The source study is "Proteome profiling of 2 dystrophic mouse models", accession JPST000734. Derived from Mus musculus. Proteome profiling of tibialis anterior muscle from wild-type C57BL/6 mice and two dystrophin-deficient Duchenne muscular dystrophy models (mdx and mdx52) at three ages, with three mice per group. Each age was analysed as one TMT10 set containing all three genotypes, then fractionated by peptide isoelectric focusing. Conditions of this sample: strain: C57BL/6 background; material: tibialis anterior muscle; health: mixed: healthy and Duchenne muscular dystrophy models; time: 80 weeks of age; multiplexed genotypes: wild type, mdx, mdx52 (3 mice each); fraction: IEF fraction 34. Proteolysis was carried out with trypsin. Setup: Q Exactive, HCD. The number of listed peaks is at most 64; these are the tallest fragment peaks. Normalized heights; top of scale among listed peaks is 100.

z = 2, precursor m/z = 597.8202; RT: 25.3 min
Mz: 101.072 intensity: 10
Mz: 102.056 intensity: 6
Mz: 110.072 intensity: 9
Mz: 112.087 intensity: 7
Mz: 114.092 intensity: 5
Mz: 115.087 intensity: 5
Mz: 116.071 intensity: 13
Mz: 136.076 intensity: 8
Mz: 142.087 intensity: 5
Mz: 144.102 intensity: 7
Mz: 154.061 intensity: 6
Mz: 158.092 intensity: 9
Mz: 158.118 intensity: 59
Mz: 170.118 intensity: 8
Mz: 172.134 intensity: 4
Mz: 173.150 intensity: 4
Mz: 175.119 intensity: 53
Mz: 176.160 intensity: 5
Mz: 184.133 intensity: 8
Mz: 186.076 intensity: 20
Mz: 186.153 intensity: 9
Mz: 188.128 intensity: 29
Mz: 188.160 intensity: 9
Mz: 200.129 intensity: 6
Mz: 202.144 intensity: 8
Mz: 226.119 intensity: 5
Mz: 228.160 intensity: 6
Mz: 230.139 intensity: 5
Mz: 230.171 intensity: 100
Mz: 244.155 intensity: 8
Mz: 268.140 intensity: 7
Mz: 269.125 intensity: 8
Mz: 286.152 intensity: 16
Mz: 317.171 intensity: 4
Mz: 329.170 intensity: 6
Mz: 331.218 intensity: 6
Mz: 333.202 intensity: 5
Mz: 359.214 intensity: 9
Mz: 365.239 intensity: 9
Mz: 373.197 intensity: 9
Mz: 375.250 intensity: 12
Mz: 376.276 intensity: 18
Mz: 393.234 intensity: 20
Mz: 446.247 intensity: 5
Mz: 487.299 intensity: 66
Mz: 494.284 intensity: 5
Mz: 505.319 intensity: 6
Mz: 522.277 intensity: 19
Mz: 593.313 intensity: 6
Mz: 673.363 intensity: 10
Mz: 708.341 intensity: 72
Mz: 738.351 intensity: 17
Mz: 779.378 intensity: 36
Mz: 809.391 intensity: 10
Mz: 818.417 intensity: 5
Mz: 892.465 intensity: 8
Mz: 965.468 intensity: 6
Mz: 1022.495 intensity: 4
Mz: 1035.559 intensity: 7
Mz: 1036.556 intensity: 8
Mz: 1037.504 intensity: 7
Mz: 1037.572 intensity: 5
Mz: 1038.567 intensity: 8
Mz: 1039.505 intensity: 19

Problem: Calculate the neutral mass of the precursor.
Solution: 1193.626 Da, obtained as 2 × (m/z − 1.00728).

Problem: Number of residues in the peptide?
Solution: Peptide length = 8 residues.

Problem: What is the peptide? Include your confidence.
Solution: (tmt)-YEADAIQR (near certain)

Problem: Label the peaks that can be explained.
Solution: 230.171 (whole tag), 708.341 (b4), 487.299 (y4), 175.119 (y1), 779.378 (b5), 393.234 (b1), 522.277 (b2), 286.152 (y2-NH3), 101.072 (imm Q), 673.363 (y6), 158.092 (y1-NH3), 365.239 (a1), 892.465 (b6), 136.076 (imm Y), 244.155 (y4^2), 112.087 (imm R-NH3), 593.313 (b3), 102.056 (imm E), 494.284 (a2)

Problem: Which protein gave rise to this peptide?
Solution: Myosin-7B (Myh7b, A2AQP0), residues 1382 to 1389.

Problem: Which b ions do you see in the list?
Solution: b1, b2, b3, b4, b5 and b6.

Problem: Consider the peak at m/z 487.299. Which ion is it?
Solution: m/z: 487.299 | Ion: y4 | Description: the last 4 residues (AIQR), charge 1+

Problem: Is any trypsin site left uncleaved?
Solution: Zero.